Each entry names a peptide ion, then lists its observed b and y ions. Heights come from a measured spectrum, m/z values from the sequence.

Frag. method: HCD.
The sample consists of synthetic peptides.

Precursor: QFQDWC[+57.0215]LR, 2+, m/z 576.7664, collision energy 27
<pre>
749.340, Intensität 100 [y5]
877.398, Intensität 77 [y6]
634.313, Intensität 76 [y4]
448.234, Intensität 66 [y3]
288.203, Intensität 23 [y2]
175.119, Intensität 22 [y1]
276.134, Intensität 21 [b2]
1024.467, Intensität 13 [y7]
439.203, Intensität 8 [y6^2]
404.193, Intensität 5 [b3]
317.660, Intensität 3 [y4^2]
512.737, Intensität 3 [y7^2]
</pre>

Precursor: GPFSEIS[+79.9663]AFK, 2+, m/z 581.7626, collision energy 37
<pre>
155.081, Intensität 100 [b2]
147.113, Intensität 28 [y1]
294.181, Intensität 27 [y2]
365.218, Intensität 11 [y3]
861.375, Intensität 11 [y7]
302.150, Intensität 10 [b3]
532.217, Intensität 4 [y4]
389.182, Intensität 3 [b4]
1008.444, Intensität 3 [y8]
</pre>

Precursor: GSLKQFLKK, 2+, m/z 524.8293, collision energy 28
<pre>
147.113, Intensität 100 [y1]
774.451, Intensität 100 [b7]
663.419, Intensität 67 [y5]
791.514, Intensität 60 [y6]
275.208, Intensität 55 [y2]
452.803, Intensität 50 [y7^2]
902.546, Intensität 47 [b8]
661.367, Intensität 34 [b6]
496.319, Intensität 28 [y8^2]
396.261, Intensität 25 [y6^2]
535.360, Intensität 23 [y4]
514.298, Intensität 22 [b5]
904.598, Intensität 16 [y7]
386.240, Intensität 14 [b4]
388.292, Intensität 11 [y3]
145.061, Intensität 8 [b2]
451.777, Intensität 6 [b8^2]
258.145, Intensität 4 [b3]
</pre>

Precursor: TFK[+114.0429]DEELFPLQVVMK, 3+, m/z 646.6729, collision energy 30
<pre>
814.486, Intensität 100 [y7]
407.746, Intensität 56 [y7^2]
977.457, Intensität 31 [b7]
961.554, Intensität 13 [y8]
481.281, Intensität 12 [y8^2]
604.349, Intensität 12 [y5]
864.373, Intensität 12 [b6]
717.433, Intensität 10 [y6]
1124.526, Intensität 8 [b8]
147.113, Intensität 5 [y1]
476.290, Intensität 5 [y4]
489.232, Intensität 4 [b7^2]
249.123, Intensität 3 [b2]
377.222, Intensität 3 [y3]
491.261, Intensität 3 [b3]
735.331, Intensität 3 [b5]
845.448, Intensität 3 [y13^2]
278.153, Intensität 2 [y2]
432.690, Intensität 2 [b6^2]
606.288, Intensität 2 [b4]
</pre>

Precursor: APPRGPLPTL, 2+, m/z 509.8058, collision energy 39
<pre>
850.515, Intensität 100 [y8]
689.409, Intensität 90 [b7]
330.202, Intensität 34 [y3]
233.150, Intensität 20 [y2]
169.097, Intensität 19 [b2]
422.251, Intensität 13 [b4]
132.102, Intensität 9 [y1]
474.287, Intensität 6 [y9^2]
947.567, Intensität 6 [y9]
345.208, Intensität 5 [b7^2]
479.272, Intensität 5 [b5]
576.325, Intensität 5 [b6]
393.735, Intensität 3 [b8^2]
753.462, Intensität 3 [y7]
887.510, Intensität 3 [b9]
240.140, Intensität 2 [b5^2]
288.666, Intensität 1 [b6^2]
</pre>

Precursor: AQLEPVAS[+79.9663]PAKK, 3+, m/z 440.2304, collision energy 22
<pre>
439.231, Intensität 100 [y8^2]
200.103, Intensität 48 [b2]
560.294, Intensität 45 [y10^2]
877.454, Intensität 24 [y8]
390.704, Intensität 11 [y7^2]
681.333, Intensität 11 [y6]
147.113, Intensität 10 [y1]
313.187, Intensität 6 [b3]
442.230, Intensität 5 [b4]
443.298, Intensität 5 [y4]
503.752, Intensität 5 [y9^2]
222.152, Intensität 3 [y4^2]
341.170, Intensität 2 [y6^2]
610.296, Intensität 2 [y5]
638.351, Intensität 2 [b6]
275.208, Intensität 1 [y2]
</pre>

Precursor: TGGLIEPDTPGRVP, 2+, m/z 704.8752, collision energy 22
<pre>
838.442, Intensität 100 [y8]
571.309, Intensität 53 [b6]
967.484, Intensität 43 [y9]
329.182, Intensität 38 [b4]
647.344, Intensität 38 [b13^2]
442.266, Intensität 37 [b5]
525.314, Intensität 23 [y5]
1080.568, Intensität 16 [y10]
626.362, Intensität 10 [y6]
884.436, Intensität 9 [b9]
216.098, Intensität 8 [b3]
597.809, Intensität 5 [b12^2]
116.071, Intensität 4 [y1]
215.139, Intensität 4 [y2]
419.725, Intensität 4 [y8^2]
625.841, Intensität 4 [y12^2]
484.246, Intensität 3 [y9^2]
540.788, Intensität 3 [y10^2]
597.330, Intensität 2 [y11^2]
741.389, Intensität 2 [y7]
783.388, Intensität 2 [b8]
1194.611, Intensität 2 [b12]
1293.680, Intensität 2 [b13]
428.262, Intensität 1 [y4]
668.361, Intensität 1 [b7]
</pre>

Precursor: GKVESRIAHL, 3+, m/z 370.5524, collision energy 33
<pre>
462.767, Intensität 100 [y8^2]
269.161, Intensität 97 [y2]
132.102, Intensität 88 [y1]
825.458, Intensität 88 [y7]
186.124, Intensität 75 [b2]
696.415, Intensität 70 [y6]
657.368, Intensität 63 [b6]
348.711, Intensität 48 [y6^2]
413.233, Intensität 48 [y7^2]
340.198, Intensität 22 [y3]
841.489, Intensität 18 [b8]
285.192, Intensität 13 [b3]
489.778, Intensität 10 [b9^2]
414.235, Intensität 9 [b4]
453.282, Intensität 9 [y4]
329.188, Intensität 7 [b6^2]
770.452, Intensität 6 [b7]
</pre>

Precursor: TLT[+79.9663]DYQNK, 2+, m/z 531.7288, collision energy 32
<pre>
552.278, Intensität 100 [y4]
215.139, Intensität 92 [b2]
667.305, Intensität 86 [y5]
261.156, Intensität 73 [y2]
389.214, Intensität 37 [y3]
147.113, Intensität 27 [y1]
848.319, Intensität 25 [y6]
396.153, Intensität 7 [b3]
511.180, Intensität 7 [b4]
481.205, Intensität 5 [y7^2]
961.403, Intensität 3 [y7]
</pre>

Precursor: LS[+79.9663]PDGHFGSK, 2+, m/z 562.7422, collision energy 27
<pre>
844.395, Intensität 100 [y8]
422.701, Intensität 78 [y8^2]
281.090, Intensität 58 [b2]
632.315, Intensität 40 [y6]
747.342, Intensität 35 [y7]
438.235, Intensität 21 [y4]
147.113, Intensität 14 [y1]
291.166, Intensität 14 [y3]
506.200, Intensität 12 [y9^2]
575.294, Intensität 7 [y5]
234.145, Intensität 6 [y2]
493.169, Intensität 2 [b4]
1011.393, Intensität 2 [y9]
</pre>

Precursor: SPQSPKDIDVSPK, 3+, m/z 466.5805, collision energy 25
<pre>
607.325, Intensität 100 [y11^2]
543.295, Intensität 97 [y10^2]
655.851, Intensität 71 [y12^2]
430.266, Intensität 50 [y4]
545.293, Intensität 50 [y5]
499.779, Intensität 38 [y9^2]
185.092, Intensität 35 [b2]
244.166, Intensität 29 [y2]
484.738, Intensität 21 [b9^2]
773.404, Intensität 21 [y7]
331.198, Intensität 18 [y3]
658.377, Intensität 15 [y6]
370.682, Intensität 12 [b7^2]
740.357, Intensität 12 [b7]
313.151, Intensität 9 [b3]
400.183, Intensität 9 [b4]
451.253, Intensität 9 [y8^2]
147.113, Intensität 6 [y1]
427.224, Intensität 6 [b8^2]
534.272, Intensität 6 [b10^2]
968.468, Intensität 6 [b9]
998.552, Intensität 6 [y9]
329.692, Intensität 3 [y6^2]
625.330, Intensität 3 [b6]
</pre>

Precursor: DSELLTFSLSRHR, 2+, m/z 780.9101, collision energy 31
<pre>
723.397, Intensität 100 [y12^2]
175.119, Intensität 62 [y1]
332.109, Intensität 37 [b3]
445.193, Intensität 23 [b4]
615.359, Intensität 23 [y10^2]
1386.701, Intensität 20 [b12]
312.178, Intensität 18 [y2]
1003.543, Intensität 14 [y8]
1249.642, Intensität 9 [b11]
558.817, Intensität 7 [y9^2]
502.275, Intensität 6 [y8^2]
1116.627, Intensität 6 [y9]
659.325, Intensität 5 [b6]
203.066, Intensität 4 [b2]
558.277, Intensität 4 [b5]
755.427, Intensität 4 [y6]
902.495, Intensität 4 [y7]
378.217, Intensität 3 [y6^2]
451.751, Intensität 3 [y7^2]
555.311, Intensität 3 [y4]
679.881, Intensität 3 [y11^2]
668.395, Intensität 2 [y5]
</pre>